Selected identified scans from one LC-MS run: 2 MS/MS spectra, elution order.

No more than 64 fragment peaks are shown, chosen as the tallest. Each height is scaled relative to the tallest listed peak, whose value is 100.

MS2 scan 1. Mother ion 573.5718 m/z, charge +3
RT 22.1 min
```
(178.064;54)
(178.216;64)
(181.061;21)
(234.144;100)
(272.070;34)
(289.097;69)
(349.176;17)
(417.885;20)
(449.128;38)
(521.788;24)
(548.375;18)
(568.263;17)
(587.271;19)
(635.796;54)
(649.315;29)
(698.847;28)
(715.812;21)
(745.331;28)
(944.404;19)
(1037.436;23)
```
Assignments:
ion	m/z
y2 +SK	234.144
y3 +N[+0.9840]	349.176
y6 +HC[+57.0215]V	745.331
y11++	587.271
y12++ +P	635.796
y13++ +C[+57.0215]	715.812
b2 +C[+57.0215]Q	289.097
b3 +C[+57.0215]	449.128
b2-NH3	272.070
Possible sequences:
1. C[+57.0215]QC[+57.0215]PSAAAQHC[+57.0215]VN[+0.9840]SK (prob. 90%)
Formula: C66H107N23O25S3 | Source protein: Integrin beta-8 (ITGB8, P26012) | Location: 583-597

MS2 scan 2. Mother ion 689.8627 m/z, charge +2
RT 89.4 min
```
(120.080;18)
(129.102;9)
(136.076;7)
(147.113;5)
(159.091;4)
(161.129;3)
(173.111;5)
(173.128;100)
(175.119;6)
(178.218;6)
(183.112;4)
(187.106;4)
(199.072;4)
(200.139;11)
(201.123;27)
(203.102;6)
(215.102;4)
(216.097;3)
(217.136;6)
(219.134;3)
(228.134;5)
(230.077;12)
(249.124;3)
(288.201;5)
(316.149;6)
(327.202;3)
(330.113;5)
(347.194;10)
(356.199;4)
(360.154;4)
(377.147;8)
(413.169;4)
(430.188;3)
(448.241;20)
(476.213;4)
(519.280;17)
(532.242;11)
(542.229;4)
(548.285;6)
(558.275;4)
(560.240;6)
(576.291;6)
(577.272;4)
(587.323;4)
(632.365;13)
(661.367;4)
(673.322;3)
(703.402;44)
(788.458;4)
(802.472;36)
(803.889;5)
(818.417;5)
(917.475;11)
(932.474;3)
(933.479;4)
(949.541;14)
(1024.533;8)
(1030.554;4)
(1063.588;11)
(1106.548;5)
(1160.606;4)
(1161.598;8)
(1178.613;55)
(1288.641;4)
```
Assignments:
ion	m/z
y1 +K	147.113
y3 +GE[+14.0157]	347.194
y4 +T	448.241
y5 +A	519.280
y6 +L	632.365
y7 +A	703.402
y8 +V	802.472
y9 +F	949.541
y10 +N	1063.588
y11 +D	1178.613
b2 +TV	201.123
b3 +D	316.149
b5 +NF	577.272
y1-H2O	129.102
y11-H2O	1160.606
y11-NH3	1161.598
b2-H2O	183.112
b4-NH3	413.169
b5-NH3	560.240
a2	173.128
internal-VD	215.102
internal-DN	230.077
internal-DNF	377.147
internal-VDNF	476.213
imm F	120.080
Possible sequences:
1. TVDNFVALATGE[+14.0157]K (prob. 85%)
Formula: C61H99N15O21 | Source protein: Peptidyl-prolyl cis-trans isomerase B (PPIB, P23284) | Location: 72-84

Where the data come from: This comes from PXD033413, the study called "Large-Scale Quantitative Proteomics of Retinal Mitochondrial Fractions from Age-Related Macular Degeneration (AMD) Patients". The sample comes from Homo sapiens. Sample details: material: retinal pigment epithelium, organelle-enriched fraction; clinical group: no AMD (Minnesota Grading System stage 1). The digest was prepared with trypsin. The measurements were made on Orbitrap Fusion Lumos.